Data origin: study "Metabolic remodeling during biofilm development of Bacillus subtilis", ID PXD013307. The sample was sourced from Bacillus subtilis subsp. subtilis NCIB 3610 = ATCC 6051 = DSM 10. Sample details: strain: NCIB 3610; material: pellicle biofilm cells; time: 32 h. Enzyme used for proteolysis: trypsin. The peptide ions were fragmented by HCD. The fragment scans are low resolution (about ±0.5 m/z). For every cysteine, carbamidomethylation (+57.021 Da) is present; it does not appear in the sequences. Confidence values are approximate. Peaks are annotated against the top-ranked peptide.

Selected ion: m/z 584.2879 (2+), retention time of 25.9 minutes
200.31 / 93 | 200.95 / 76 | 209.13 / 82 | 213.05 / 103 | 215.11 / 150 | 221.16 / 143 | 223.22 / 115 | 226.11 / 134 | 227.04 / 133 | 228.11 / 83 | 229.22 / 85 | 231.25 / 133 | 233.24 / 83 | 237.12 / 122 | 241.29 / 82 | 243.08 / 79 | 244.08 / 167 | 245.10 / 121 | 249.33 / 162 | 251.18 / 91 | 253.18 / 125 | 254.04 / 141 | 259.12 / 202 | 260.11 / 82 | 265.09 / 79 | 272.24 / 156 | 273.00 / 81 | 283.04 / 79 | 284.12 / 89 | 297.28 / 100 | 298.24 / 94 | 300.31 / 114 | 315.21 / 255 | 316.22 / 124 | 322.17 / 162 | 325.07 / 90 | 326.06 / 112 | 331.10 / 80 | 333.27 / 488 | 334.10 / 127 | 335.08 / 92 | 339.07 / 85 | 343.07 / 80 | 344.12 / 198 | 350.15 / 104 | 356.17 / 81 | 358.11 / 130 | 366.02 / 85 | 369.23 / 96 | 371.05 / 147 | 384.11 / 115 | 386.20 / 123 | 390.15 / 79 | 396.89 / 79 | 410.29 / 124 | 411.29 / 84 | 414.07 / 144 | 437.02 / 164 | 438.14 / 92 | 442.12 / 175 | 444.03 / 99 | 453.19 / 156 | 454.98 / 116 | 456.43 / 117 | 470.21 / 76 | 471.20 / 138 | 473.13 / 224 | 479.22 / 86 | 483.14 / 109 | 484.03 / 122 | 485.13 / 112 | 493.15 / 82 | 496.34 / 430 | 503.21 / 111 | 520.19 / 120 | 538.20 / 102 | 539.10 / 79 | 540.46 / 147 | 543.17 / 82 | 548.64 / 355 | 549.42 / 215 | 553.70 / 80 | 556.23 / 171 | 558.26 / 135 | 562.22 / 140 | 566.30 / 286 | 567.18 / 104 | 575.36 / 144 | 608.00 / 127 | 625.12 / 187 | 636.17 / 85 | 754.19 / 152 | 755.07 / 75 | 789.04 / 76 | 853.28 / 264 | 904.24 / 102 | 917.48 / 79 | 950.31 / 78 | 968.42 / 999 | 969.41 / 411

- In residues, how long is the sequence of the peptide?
  Residue count: 9.

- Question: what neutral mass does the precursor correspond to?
  Using (m/z − 1.00728) × 2, the mass is 1166.561 Da.

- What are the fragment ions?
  {"333.27": "y2 +WK", "496.34": "y3 +Y", "625.12": "y4 +E", "754.19": "y5 +E", "853.28": "y6 +V", "968.42": "y7 +D", "548.64": "y8++ +K", "200.31": "b2 +AK", "414.07": "b4 +DV", "543.17": "b5 +E", "950.31": "y7-H2O", "315.21": "b3 or y2-H2O", "575.36": "precursor-H2O++", "755.07": "y5 iso1", "969.41": "y7 iso1"}

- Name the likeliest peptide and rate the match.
  AKDVEEYWK - 99%

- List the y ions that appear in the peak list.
  y2, y3, y4, y5, y6, y7 and y8.